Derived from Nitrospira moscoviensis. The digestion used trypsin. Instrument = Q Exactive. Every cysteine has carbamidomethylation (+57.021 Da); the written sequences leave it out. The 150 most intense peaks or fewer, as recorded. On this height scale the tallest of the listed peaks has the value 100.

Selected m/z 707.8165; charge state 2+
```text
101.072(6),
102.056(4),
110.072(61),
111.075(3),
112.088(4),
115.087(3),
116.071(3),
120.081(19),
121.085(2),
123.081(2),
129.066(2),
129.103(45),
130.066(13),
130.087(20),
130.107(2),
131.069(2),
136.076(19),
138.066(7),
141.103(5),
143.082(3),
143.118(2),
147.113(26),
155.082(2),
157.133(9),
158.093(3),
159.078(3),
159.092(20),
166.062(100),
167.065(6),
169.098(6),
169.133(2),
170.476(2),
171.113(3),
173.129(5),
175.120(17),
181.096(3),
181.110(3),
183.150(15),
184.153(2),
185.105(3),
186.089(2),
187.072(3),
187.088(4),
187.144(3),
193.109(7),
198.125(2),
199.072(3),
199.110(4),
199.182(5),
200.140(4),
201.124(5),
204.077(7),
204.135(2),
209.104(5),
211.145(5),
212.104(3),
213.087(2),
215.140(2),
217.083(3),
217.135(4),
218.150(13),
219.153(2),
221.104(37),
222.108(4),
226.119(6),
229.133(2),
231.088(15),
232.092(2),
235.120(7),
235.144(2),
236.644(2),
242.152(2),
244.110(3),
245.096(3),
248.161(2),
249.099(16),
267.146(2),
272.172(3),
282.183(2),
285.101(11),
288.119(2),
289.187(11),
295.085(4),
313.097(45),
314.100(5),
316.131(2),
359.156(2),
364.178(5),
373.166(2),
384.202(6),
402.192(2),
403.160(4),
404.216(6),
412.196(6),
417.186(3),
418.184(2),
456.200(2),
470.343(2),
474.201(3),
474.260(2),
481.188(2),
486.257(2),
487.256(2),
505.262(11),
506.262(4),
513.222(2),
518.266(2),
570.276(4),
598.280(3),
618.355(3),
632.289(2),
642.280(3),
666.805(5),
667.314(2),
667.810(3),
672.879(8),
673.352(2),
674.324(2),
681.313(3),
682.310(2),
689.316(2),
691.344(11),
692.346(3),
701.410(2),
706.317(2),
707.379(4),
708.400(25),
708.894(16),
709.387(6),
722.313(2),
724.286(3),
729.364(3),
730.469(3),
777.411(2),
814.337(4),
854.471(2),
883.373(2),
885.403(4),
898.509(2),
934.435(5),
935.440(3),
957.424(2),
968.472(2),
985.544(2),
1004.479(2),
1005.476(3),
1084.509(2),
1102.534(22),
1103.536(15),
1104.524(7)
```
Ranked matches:
  [Formyl]-HM[Oxidation]PAGWWTDAAK (good, 90%)
PTMs: formylation on the N-terminus and oxidation on M2; Elemental formula: C64H87N17O18S; Calculated mass: 1413.6136 Da; Mass error: +3.4 ppm; Share of listed intensity explained: 56%; Backbone bonds with an ion: 10 of 11; Source protein: Putative Cytochrome c (NITMOv2_0731, A0A0K2G980); Taxon: Nitrospira moscoviensis; Order taken from the database: G5-W6
Fragment assignments: internal AG-CO (101.072), H immonium (110.072), H immonium M+1 (111.075), internal AA-CO (115.087), internal AG (129.066), y_1-H2O (129.103), y_1-NH3 (130.087), y_1-H2O M+1 (130.107), a_1 (138.066), internal PA-CO (141.103), internal AA (143.082), y_1 (147.113), internal DA-CO (159.078), W immonium (159.092), b_1 (166.062), b_1 M+1 (167.065), internal PA (169.098), internal DA (187.072), internal TD-H2O (199.072), y_2-H2O (200.140), y_2-NH3 (201.124), internal TD (217.083), y_2 (218.150), y_2 M+1 (219.153), internal PAG (226.119), internal GW (244.110), internal M[Oxidation]P (245.096), b_2-CH4SO (249.099), a_2 (285.101), internal TDA (288.119), y_3 (289.187), b_2-H2O (295.085), b_2 (313.097), b_2 M+1 (314.100), internal M[Oxidation]PA (316.131), internal TDAA (359.156), internal WW (373.166), internal WTD (403.160), y_4 (404.216), internal PAGW (412.196), b_4-CH4SO (417.186), internal WTDA (474.201), b_4 (481.188), y_5 (505.262), y_5 M+1 (506.262), internal PAGWW (598.280), y_6 (691.344), y_6 M+1 (692.346), b_6 (724.286), y_8 (934.435), y_8 M+1 (935.440), y_9 (1005.476), y_10 (1102.534), y_10 M+1 (1103.536)